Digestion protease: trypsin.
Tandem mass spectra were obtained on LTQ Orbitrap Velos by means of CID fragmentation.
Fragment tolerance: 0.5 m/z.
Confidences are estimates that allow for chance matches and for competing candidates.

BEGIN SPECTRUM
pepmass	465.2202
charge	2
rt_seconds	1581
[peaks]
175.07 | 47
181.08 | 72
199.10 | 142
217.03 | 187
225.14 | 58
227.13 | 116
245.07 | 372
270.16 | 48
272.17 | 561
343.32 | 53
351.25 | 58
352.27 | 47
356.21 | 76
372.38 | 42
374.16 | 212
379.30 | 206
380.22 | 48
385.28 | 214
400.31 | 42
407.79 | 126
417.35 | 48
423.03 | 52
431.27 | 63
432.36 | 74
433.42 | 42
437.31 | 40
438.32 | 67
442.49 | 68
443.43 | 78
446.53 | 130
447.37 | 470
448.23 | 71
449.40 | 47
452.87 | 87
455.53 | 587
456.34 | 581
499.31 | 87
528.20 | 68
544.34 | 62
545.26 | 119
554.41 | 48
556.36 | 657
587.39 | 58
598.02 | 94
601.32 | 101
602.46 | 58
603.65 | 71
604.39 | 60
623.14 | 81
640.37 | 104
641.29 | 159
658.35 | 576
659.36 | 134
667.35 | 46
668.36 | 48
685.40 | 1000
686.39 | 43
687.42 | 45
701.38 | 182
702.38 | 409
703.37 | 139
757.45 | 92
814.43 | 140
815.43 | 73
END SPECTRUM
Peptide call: DEEGNLPR (near certain)
Explained intensity: 53%
Bond coverage: 7 of 7
Residues whose order the peaks leave open: none
Ion assignments: 175.07 is y1+, 217.03 is a2+, 227.13 is b2-H2O+, 245.07 is b2+, 272.17 is y2+, 343.32 is y6++, 356.21 is b3-H2O+, 374.16 is b3+, 385.28 is y3+, 407.79 is y7++, 431.27 is b4+, 499.31 is y4+, 528.20 is b5-NH3+, 545.26 is b5+, 556.36 is y5+, 640.37 is b6-H2O+, 641.29 is b6-NH3+, 658.35 is b6+, 659.36 is b6+ M+1, 667.35 is y6-H2O+, 668.36 is y6-NH3+, 685.40 is y6+, 686.39 is y6+ M+1, 814.43 is y7+, 815.43 is y7+ M+1